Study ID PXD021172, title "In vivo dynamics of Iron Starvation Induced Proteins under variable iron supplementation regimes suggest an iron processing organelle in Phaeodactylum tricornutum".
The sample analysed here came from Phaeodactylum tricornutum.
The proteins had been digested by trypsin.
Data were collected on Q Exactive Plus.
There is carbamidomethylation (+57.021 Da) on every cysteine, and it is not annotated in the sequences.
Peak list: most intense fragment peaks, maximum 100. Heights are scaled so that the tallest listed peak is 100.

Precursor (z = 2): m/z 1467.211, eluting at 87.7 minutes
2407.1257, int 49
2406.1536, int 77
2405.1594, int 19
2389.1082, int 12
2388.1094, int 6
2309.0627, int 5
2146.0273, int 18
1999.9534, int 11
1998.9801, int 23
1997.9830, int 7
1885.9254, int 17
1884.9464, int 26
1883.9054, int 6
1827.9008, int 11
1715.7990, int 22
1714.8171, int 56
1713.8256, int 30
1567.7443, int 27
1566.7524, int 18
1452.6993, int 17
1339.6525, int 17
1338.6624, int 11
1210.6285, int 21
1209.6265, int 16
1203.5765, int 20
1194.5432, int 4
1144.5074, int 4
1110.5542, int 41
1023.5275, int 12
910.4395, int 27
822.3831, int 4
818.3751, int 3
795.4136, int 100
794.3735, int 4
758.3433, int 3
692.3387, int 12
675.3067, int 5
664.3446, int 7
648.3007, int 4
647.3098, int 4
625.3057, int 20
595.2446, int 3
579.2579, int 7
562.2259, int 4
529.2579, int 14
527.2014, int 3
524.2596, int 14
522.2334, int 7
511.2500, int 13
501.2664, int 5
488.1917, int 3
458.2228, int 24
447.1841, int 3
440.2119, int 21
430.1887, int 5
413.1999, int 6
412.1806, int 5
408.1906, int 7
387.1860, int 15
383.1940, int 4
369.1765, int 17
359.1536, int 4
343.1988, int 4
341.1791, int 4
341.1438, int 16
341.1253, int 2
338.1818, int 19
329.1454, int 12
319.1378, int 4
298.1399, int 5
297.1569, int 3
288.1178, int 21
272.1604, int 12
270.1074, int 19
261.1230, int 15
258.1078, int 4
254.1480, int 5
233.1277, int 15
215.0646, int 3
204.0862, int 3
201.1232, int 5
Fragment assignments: y2 338.1818, y3 524.2596, y4 625.3057, y6 795.4136, y7 910.4395, y8 1023.5275, y9 1110.5542, y10 1209.6265, y11 1338.6624, y12 1452.6993, y13 1566.7524, y14 1713.8256, y16 1883.9054, y17 1997.9830, y20 2405.1594, b3 288.1178, b4 387.1860, b5 458.2228, b6 529.2579, y20-NH3 2388.1094, b3-H2O 270.1074, b4-H2O 369.1765, b5-H2O 440.2119, b6-H2O 511.2500, b12-NH3 1203.5765, a6 501.2664, internal TV 201.1232, internal PY-CO 233.1277, internal TVA-H2O 254.1480, internal PY 261.1230, internal TVA 272.1604, internal FNG 319.1378, internal TVAA 343.1988, internal PYF 408.1906, internal NEVS 430.1887, internal PYFN 522.2334, internal PYFNG 579.2579, internal PYFNGI 692.3387, y10 M+1 1210.6285, y13 M+1 1567.7443, y14 M+1 1714.8171, y20-NH3 M+1 2389.1082
Proposed sequence: ADTVAAPYFNGIFNNEVSIDGLTWYR, 0.99
PTMs: none
Theoretical neutral mass: 2932.4032 Da
Measured neutral mass: 2932.407 Da
Stretches of unproven order: A1-T3, P7-F9, G11-I12, G21-L22, Y25-R26